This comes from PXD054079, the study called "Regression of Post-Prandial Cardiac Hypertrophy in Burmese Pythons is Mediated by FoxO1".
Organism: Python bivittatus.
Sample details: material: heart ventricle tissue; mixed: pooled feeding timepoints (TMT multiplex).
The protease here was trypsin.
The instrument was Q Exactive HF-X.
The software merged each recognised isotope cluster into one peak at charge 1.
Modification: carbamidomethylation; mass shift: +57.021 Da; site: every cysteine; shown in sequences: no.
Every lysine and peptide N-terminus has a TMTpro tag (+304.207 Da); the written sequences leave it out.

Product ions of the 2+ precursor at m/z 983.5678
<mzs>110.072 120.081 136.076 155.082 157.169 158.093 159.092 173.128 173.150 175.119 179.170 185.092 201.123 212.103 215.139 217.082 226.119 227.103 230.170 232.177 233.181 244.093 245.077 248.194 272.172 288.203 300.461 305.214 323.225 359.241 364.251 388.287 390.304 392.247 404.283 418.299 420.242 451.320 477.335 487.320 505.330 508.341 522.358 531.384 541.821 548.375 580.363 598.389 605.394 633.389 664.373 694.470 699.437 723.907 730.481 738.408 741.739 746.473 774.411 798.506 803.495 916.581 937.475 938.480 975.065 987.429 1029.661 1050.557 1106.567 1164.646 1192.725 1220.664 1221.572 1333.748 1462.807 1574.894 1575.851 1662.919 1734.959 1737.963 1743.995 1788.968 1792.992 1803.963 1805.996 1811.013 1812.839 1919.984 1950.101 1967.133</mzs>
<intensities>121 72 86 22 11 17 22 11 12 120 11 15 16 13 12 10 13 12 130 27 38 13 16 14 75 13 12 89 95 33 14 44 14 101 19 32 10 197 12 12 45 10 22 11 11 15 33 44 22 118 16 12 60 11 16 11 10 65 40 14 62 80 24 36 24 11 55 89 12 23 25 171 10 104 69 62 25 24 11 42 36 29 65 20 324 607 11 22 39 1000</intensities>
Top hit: SLQLGILYSAQEALR 99%
Precursor error: -0.5 ppm | Share of listed intensity explained: 27% | From protein: Enoyl-CoA delta isomerase 1, mitochondrial (ECI1, A0A9F2R561) | Protein positions: 120-134 | Order not shown by the fragments: S9-E12
Assignments: y11 1220.66, y1 175.12, b3 633.39, y12 1333.75, b1 392.25, intact tag 305.21, y9 1050.56, imm Y 136.08, b6 916.58, b4 746.47, b5 803.50, y14 1574.89, b7 1029.66, b2 505.33, y7 774.41, y3 359.24, b8 1192.73, y8 937.48, a3 605.39, y1-NH3 158.09, a1 364.25, y2 288.20, a2 477.34, b2-H2O 487.32